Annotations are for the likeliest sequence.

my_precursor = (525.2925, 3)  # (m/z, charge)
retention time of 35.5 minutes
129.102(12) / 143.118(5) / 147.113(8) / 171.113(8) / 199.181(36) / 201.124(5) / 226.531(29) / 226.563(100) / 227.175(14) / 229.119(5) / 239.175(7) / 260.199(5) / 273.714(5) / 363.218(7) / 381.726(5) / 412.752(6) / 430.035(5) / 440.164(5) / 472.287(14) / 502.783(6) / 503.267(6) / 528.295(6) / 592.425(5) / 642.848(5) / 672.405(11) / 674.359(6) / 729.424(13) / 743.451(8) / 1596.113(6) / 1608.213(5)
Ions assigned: 147.113 = y1 +K | 260.199 = y2 +I | 729.424 = y7 | 502.783 = y9^2+ +M(ox)K | 674.359 = y12^2+ +VED | 227.175 = b2 +II | 129.102 = y1-H2O | 199.181 = a2
Call: IIVEDM(ox)KANGNLIK (highly likely, 90%)
Elemental formula: C68H120N18O22S
Theoretical neutral mass: 1572.8545 Da
Protein: Isoleucine--tRNA ligase (ileS, A0A1M7TER0)
Species: Fervidobacterium gondwanense

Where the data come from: Source organism: Fervidobacterium gondwanense DSM 13020. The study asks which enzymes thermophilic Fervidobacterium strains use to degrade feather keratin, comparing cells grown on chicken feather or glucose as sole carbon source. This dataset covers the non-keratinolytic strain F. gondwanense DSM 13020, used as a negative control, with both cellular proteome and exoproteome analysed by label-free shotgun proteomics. Conditions of this sample: strain: DSM 13020; genome: CP126501. The digest was prepared with trypsin. The instrument used was Orbitrap Exploris 480.